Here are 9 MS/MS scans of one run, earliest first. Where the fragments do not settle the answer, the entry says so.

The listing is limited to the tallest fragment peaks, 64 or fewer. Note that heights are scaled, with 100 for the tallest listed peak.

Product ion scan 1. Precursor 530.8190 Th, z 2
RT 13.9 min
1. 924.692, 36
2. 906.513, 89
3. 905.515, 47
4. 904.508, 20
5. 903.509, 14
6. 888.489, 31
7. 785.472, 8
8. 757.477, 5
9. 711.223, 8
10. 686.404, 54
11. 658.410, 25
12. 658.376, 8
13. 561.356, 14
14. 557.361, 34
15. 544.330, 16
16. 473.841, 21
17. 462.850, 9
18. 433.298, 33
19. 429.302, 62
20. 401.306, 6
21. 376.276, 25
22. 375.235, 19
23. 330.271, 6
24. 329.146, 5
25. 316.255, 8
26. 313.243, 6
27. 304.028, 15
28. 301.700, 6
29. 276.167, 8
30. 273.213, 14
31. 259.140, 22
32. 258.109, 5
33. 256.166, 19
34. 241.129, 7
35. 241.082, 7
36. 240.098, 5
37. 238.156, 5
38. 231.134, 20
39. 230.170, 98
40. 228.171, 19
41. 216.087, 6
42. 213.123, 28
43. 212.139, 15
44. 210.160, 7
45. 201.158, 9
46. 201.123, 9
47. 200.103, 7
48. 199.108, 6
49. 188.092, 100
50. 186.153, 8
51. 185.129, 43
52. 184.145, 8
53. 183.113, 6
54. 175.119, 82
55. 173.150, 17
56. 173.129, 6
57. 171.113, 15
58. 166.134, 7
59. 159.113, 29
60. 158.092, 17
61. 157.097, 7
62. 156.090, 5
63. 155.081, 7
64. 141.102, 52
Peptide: K(+229.16)AQEVTR, tentative
Ions assigned: y1-NH3+ = 158.092, y1+ = 175.119, intact tag = 230.170, y2-NH3+ = 259.140, y2+ = 276.167, int(AQE) = 329.146, a1+ = 330.271, y3+ = 375.235, a2+ = 401.306, b2+ = 429.302, b3+ = 557.361, a4+ = 658.410, b4+ = 686.404, a5+ = 757.477, b5+ = 785.472

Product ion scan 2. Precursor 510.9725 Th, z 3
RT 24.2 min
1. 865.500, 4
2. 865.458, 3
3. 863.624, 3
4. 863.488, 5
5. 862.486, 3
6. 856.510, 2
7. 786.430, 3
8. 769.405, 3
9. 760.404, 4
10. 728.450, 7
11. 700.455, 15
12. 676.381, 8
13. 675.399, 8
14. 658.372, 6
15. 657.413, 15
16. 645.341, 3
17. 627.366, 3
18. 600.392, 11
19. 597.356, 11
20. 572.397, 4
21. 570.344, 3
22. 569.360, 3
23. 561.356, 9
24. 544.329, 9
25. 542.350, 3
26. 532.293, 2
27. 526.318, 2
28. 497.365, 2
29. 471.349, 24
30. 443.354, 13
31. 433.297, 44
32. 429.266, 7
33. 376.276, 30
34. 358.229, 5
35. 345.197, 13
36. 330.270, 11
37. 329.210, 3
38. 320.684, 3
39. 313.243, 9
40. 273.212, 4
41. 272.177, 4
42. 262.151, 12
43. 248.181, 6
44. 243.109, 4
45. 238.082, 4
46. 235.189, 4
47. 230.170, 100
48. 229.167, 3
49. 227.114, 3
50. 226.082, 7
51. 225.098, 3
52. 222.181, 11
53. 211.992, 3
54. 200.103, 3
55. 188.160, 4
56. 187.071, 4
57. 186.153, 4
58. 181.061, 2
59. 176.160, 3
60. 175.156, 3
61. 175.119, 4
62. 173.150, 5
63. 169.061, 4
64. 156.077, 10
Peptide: K(+229.16)IEGAQNQGK(+229.16), good
Ions assigned: intact tag = 230.170, b4++ = 329.210, a1+ = 330.270, y1+ = 376.276, y2+ = 433.297, a2+ = 443.354, b2+ = 471.349, y3-NH3+ = 544.329, y3+ = 561.356, a3+ = 572.397, b3+ = 600.392, b4+ = 657.413, y4-NH3+ = 658.372, y4+ = 675.399, a5+ = 700.455, b5+ = 728.450, y5-NH3+ = 786.430, b6+ = 856.510

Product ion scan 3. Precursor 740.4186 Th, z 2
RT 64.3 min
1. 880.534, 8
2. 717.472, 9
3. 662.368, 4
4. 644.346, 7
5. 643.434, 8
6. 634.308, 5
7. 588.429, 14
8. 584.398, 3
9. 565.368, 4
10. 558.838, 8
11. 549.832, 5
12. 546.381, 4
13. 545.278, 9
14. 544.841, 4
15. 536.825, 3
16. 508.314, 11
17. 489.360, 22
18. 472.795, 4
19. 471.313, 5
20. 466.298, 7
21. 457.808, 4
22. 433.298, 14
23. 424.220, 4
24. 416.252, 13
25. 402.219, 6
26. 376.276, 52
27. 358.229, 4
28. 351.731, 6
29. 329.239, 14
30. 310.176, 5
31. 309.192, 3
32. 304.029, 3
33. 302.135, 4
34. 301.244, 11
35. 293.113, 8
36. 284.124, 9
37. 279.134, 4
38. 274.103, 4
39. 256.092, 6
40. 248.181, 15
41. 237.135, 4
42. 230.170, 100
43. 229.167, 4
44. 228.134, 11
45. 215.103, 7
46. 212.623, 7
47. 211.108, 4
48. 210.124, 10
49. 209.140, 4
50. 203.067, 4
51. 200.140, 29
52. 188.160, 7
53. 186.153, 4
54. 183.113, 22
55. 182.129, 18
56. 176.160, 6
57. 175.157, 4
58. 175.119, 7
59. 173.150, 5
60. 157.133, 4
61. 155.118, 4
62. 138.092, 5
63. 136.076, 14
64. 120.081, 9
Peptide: (+229.16)-GDTMVAGLEK(+229.16) as its M+1 isotope, speculative
Ions assigned: intact tag = 230.170, y1+ = 376.276, b2+ = 402.219, b4+ = 634.308

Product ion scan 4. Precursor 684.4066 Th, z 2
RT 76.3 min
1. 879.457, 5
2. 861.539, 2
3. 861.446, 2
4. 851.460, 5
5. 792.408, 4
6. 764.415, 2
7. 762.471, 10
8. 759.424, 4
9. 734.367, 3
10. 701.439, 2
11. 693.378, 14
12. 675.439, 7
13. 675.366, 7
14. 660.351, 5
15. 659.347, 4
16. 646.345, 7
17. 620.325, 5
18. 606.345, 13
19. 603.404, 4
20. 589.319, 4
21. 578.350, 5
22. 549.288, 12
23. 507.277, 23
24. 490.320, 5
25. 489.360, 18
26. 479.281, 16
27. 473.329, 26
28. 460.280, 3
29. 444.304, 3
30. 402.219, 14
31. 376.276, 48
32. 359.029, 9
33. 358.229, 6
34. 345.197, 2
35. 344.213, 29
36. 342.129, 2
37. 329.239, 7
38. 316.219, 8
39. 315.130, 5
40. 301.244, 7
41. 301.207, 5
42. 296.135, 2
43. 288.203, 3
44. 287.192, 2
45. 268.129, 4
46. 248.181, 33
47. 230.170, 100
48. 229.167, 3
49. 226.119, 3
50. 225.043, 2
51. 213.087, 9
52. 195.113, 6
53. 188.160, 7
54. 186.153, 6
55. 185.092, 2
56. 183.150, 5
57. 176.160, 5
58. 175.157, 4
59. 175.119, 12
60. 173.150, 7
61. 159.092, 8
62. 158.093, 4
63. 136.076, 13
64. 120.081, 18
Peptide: (+229.16)-NYVSWIK(+229.16), firm
Ions assigned: immonium Y = 136.076, immonium W = 159.092, intact tag = 230.170, a1+ = 316.219, b1+ = 344.213, y1+ = 376.276, a2+ = 479.281, y2+ = 489.360, b2+ = 507.277, a3+ = 578.350, b3-NH3+ = 589.319, b3+ = 606.345, b4-H2O+ = 675.366, y3+ = 675.439, b4+ = 693.378, y4+ = 762.471, a5+ = 851.460, b5-H2O+ = 861.446, y5+ = 861.539, b5+ = 879.457

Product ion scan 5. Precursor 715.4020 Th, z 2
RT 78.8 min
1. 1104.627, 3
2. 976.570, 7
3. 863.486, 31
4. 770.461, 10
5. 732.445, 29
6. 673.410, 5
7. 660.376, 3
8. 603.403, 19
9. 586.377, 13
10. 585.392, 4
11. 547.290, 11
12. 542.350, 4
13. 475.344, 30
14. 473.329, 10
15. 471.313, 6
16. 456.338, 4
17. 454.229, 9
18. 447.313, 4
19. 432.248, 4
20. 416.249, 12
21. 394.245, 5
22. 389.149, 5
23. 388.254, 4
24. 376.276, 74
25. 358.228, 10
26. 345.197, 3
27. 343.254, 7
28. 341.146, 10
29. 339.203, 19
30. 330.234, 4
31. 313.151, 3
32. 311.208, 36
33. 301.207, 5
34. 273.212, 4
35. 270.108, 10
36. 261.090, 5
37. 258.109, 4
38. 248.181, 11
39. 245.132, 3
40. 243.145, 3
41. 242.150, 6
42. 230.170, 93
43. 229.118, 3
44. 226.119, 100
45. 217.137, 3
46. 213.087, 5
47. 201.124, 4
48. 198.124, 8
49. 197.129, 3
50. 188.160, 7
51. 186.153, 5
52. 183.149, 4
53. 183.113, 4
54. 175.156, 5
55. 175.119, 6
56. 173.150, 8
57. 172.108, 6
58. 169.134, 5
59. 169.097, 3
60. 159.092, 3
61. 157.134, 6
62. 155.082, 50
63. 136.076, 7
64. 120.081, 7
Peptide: LDPGAIMEQVK(+229.16), firm
Ions assigned: a2+ = 201.124, int(PGA) = 226.119, b2+ = 229.118, intact tag = 230.170, int(GAI) = 242.150, int(DPG) = 270.108, int(PGAI) = 339.203, int(DPGA) = 341.146, y1+ = 376.276, int(MEQ) = 389.149, y5++ = 432.248, b5+ = 454.229, y2+ = 475.344, y3-H2O+ = 585.392, y3-NH3+ = 586.377, y3+ = 603.403, y4+ = 732.445, y5+ = 863.486, y6+ = 976.570, y8+ = 1104.627

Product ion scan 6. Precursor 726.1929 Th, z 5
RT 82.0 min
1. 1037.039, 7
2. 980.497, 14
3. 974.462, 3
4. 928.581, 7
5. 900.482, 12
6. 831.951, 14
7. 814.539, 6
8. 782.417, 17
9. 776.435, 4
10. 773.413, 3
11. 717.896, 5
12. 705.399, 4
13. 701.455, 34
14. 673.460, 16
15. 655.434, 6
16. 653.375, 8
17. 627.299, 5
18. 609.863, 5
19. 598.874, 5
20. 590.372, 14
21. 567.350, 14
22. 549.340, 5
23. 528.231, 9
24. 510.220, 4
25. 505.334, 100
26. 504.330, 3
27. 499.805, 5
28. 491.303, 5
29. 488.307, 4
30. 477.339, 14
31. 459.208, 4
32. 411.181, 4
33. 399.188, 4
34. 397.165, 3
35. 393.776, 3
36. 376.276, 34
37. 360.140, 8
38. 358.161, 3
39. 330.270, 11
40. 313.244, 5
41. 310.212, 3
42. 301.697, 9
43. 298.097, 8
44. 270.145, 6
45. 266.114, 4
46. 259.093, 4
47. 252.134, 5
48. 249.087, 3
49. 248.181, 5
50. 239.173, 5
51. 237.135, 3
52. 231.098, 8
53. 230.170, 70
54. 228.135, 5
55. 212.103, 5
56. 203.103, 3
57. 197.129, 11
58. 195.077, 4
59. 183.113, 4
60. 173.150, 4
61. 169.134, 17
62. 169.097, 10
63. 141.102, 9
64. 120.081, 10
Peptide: K(+229.16)FPVLNPATEEVIC(+57.02)HVEEGDK(+229.16)ADVDK(+229.16), firm
Ions assigned: immonium F = 120.081, int(PA-CO) = 141.102, int(PA) = 169.097, int(PV-CO) = 169.134, int(PV) = 197.129, int(TE-CO) = 203.103, int(NP) = 212.103, int(LN) = 228.135, intact tag = 230.170, int(TE) = 231.098, int(HV) = 237.135, int(PAT-H2O) = 252.134, int(EE) = 259.093, int(PAT) = 270.145, int(C(+57.02)H) = 298.097, b3++ = 301.697, int(PVL) = 310.212, a1+ = 330.270, int(EEV) = 358.161, int(TEE) = 360.140, y1+ = 376.276, int(C(+57.02)HV) = 397.165, int(PATE) = 399.188, int(IC(+57.02)H) = 411.181, int(TEEV) = 459.208, a2+ = 477.339, b2-NH3+ = 488.307, y2+ = 491.303, b2+ = 505.334, int(PATEE) = 528.231, y6++ = 567.350, y3+ = 590.372, int(PATEEV) = 627.299, y8++ = 653.375, a4+ = 673.460, b4+ = 701.455, y4+ = 705.399, y9++ = 717.896, y10-H2O++ = 773.413, y5+ = 776.435, y10++ = 782.417, b5+ = 814.539, y11++ = 831.951, y12++ = 900.482, b6+ = 928.581, y13++ = 980.497, y14++ = 1037.039

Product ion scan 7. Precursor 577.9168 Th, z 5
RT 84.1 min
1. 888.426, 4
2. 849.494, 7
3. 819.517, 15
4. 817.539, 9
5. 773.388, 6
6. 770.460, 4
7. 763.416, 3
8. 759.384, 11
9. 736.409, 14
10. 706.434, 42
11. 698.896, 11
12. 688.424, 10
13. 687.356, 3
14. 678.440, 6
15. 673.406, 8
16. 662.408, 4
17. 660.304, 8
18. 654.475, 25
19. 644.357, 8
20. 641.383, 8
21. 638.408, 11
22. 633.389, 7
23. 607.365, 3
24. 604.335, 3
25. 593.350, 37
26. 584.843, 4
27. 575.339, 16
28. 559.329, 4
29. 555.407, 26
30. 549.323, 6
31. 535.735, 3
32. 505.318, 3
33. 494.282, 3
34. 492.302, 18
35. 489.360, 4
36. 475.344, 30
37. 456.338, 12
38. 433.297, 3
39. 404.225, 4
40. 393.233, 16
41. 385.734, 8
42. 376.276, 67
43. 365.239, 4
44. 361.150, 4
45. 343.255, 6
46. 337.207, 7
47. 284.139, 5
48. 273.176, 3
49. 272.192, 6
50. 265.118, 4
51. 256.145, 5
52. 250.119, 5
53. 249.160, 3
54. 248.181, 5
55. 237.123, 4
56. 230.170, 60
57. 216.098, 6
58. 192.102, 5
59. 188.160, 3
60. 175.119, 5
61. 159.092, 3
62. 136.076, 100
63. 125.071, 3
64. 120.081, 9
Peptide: (+229.16)-YVTLIYTNYEN(+0.98)GK(+229.16)NDYVK(+229.16), good
Ions assigned: immonium Y = 136.076, int(TN) = 216.098, intact tag = 230.170, int(YT-CO) = 237.123, int(YT) = 265.118, a1+ = 365.239, y1+ = 376.276, b1+ = 393.233, y2+ = 475.344, b2+ = 492.302, b3-H2O+ = 575.339, b3+ = 593.350, y3+ = 638.408, y7++ = 641.383, int(N(+0.98)GK(+229.16)N) = 644.357, a4+ = 678.440, b4-H2O+ = 688.424, y8++ = 698.896, b4+ = 706.434, y4-NH3+ = 736.409, y9++ = 763.416, b5+ = 819.517

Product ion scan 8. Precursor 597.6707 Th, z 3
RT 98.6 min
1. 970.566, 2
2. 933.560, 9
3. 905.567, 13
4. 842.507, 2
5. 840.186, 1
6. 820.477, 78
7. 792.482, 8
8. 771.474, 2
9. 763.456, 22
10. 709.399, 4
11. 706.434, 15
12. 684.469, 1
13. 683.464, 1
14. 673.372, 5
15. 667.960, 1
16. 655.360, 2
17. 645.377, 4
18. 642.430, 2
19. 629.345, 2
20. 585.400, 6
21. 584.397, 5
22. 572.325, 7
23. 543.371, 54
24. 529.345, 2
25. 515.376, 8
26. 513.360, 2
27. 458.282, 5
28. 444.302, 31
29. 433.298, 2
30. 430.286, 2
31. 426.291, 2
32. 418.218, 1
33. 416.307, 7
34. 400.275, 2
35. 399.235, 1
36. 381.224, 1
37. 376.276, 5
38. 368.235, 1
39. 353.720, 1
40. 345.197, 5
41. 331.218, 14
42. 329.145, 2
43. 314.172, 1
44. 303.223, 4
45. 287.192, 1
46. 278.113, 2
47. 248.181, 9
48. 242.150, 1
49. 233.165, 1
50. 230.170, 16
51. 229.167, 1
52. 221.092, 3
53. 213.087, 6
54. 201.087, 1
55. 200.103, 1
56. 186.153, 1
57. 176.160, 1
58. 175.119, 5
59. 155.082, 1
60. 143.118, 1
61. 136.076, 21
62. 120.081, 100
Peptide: (+229.16)-DINTFQAEILQLR as its M+1 isotope, firm
Ions assigned: immonium F = 120.081, y1+ = 175.119, intact tag = 230.170, int(AEI) = 314.172, int(QAE) = 329.145, b1+ = 345.197, y3-NH3+ = 399.235, a2+ = 430.286, b2+ = 458.282, y4+ = 529.345, b3+ = 572.325, y5+ = 642.430, a4+ = 645.377, b4-H2O+ = 655.360, b4+ = 673.372, y6+ = 771.474, y7+ = 842.507, y8+ = 970.566

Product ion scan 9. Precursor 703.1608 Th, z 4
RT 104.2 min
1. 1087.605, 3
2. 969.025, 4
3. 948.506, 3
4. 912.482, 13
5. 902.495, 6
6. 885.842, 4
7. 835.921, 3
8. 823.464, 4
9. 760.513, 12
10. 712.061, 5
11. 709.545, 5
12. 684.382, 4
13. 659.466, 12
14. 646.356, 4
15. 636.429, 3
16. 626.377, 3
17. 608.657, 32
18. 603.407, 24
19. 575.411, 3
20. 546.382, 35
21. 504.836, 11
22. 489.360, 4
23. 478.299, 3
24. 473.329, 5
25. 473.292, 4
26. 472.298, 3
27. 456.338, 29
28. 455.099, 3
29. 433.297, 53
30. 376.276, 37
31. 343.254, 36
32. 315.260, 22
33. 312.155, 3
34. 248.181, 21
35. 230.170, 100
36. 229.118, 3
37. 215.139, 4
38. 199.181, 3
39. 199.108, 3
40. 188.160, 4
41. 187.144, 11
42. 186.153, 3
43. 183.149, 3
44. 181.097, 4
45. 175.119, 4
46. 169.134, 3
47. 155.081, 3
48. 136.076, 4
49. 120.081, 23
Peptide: (+229.16)-IIFPAAEDK(+229.16)DQDLITIIGK(+229.16) and a sodium ion in place of a proton (+21.982 Da), position not fixed by the fragments, good
Ions assigned: immonium F = 120.081, int(IT-CO) = 187.144, int(IT) = 215.139, intact tag = 230.170, a1+ = 315.260, b1+ = 343.254, y1+ = 376.276, y2+ = 433.297, b2+ = 456.338, int(DK(+229.16)) = 473.292, y3+ = 546.382, a3+ = 575.411, b3+ = 603.407, y9++ = 626.377, y4+ = 659.466, y5+ = 760.513, b12++ = 912.482, b13++ = 969.025

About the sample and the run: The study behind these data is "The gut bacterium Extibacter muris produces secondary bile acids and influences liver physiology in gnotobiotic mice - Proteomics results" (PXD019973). The origin of the sample is Mus musculus. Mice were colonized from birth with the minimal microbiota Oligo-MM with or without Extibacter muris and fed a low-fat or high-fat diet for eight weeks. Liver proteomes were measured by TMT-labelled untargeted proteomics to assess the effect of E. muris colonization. Recorded for this sample: material: liver. Digest: trypsin. The peptides were measured on Q Exactive HF.